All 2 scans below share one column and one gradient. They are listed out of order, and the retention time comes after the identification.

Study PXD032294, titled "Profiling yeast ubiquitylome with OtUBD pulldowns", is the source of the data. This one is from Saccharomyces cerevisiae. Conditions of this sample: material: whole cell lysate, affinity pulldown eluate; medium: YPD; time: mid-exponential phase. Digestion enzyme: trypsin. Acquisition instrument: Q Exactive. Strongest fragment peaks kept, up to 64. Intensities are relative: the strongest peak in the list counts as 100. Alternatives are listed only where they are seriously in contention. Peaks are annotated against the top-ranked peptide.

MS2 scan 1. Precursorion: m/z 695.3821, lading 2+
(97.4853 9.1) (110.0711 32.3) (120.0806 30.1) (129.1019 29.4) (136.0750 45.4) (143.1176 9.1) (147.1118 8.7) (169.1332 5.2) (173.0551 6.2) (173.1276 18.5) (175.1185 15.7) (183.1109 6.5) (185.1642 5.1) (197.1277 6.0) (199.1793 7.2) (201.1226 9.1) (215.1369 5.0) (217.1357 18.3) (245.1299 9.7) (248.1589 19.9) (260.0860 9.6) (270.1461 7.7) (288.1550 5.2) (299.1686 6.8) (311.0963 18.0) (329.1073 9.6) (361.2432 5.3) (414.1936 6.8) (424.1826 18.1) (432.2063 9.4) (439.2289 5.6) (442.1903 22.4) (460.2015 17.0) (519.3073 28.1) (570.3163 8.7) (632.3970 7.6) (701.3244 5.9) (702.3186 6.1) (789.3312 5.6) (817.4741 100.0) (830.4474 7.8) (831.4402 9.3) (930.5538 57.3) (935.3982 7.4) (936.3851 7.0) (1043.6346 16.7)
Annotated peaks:
147.1118	y1 +K
248.1589	y2 +T
361.2432	y3 +I
519.3073	y5 +SA
632.3970	y6 +I
817.4741	y8 +GQ
930.5538	y9 +L
1043.6346	y10 +L
173.0551	b2 +N(+0.98)G
260.0860	b3 +S
460.2015	b5 +SL
129.1019	y1-H2O
329.1073	b4-H2O
442.1903	b5-H2O
432.2063	a5
173.1276	internal-SL-CO
183.1109	internal-SL-H2O
197.1277	internal-IT-H2O
201.1226	internal-SL
215.1369	internal-IT
288.1550	internal-SSL
299.1686	internal-LGQ
Likeliest peptide: N(+0.98)GSSLLGQISAITK
Conf.: 0.98
RT: 148.9 min

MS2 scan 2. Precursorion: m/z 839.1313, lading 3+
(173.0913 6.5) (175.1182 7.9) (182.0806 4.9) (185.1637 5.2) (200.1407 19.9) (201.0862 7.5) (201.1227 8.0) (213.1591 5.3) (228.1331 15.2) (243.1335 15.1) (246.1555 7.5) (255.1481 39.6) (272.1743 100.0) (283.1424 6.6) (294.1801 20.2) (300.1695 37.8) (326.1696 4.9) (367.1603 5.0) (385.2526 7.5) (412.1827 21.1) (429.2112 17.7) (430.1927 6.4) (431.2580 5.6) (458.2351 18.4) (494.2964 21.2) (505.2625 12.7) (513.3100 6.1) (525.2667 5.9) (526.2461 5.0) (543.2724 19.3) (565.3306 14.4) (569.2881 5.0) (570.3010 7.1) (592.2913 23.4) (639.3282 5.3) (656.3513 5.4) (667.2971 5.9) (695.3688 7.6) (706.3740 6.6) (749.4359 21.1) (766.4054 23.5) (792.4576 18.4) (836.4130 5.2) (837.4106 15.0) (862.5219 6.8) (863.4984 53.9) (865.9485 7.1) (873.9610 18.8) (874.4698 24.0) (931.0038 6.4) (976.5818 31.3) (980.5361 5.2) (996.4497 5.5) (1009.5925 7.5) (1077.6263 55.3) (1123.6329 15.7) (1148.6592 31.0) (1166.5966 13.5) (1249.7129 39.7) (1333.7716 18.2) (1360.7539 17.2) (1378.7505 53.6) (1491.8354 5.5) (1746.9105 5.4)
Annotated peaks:
175.1182	y1 +R
385.2526	y3 +PL
513.3100	y4 +Q
749.4359	y6 +HV
862.5219	y7 +L
1009.5925	y8 +F
1123.6329	y9 +N
1333.7716	y11 +PL
1746.9105	y15
873.9610	y15²⁺
228.1331	b2 +IN
430.1927	b4 +DS
543.2724	b5 +L
656.3513	b6 +I
412.1827	b4-H2O
525.2667	b5-H2O
526.2461	b5-NH3
639.3282	b6-NH3
200.1407	a2
874.4698	y15²⁺ isotope
Likeliest peptide: INDSLILPSDNPLNFLHVQPLR
Conf.: 0.99
RT: 162.0 min